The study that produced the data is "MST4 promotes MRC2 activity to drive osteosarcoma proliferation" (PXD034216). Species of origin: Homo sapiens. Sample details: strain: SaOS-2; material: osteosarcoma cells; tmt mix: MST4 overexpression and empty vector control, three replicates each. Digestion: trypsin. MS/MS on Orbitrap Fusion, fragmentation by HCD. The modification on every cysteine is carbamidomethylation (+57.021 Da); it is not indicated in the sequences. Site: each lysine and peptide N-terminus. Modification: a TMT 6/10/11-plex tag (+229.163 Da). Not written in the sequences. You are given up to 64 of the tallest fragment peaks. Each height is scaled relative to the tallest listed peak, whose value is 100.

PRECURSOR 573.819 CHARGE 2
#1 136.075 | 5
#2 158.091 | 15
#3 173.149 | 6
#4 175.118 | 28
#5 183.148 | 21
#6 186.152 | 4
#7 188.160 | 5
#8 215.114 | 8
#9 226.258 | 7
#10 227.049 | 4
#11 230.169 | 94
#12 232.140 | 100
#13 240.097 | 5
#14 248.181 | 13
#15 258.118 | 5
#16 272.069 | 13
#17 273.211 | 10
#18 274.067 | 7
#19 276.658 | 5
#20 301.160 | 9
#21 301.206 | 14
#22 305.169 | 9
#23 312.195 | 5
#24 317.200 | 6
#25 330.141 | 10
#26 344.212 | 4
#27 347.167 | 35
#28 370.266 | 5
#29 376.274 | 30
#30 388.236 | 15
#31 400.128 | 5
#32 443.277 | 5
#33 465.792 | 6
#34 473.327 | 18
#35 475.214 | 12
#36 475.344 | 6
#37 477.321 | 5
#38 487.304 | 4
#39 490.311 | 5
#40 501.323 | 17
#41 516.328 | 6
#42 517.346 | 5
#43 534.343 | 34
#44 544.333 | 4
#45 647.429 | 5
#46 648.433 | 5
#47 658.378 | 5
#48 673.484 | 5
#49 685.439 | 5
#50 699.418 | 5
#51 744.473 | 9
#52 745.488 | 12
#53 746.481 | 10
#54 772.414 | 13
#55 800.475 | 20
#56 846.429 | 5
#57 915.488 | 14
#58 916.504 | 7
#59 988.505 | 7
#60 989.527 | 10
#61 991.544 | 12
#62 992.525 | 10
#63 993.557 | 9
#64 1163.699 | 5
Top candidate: ASIAIDN[+0.9840]GR
Conf.: confident, 99%
Competing matches: n/a
PTMs: deamidation on N7 | Molecular formula: C45[13C]4H84N13[15N]O17 | Monoisotopic mass: 1145.6243 Da | Share of listed intensity explained: 51% | Bond coverage: 7 of 8 | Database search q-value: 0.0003 | Residues the ladder does not order: A4-I5
Labelled peaks:
158.091,y1-NH3
175.118,y1
215.114,y2-NH3
230.169,tag ion
232.140,y2
273.211,a1
301.206,b1
330.141,y3-NH3
347.167,y3
388.236,b2
473.327,a3
501.323,b3
685.439,b5
800.475,b6
846.429,y8
915.488,b7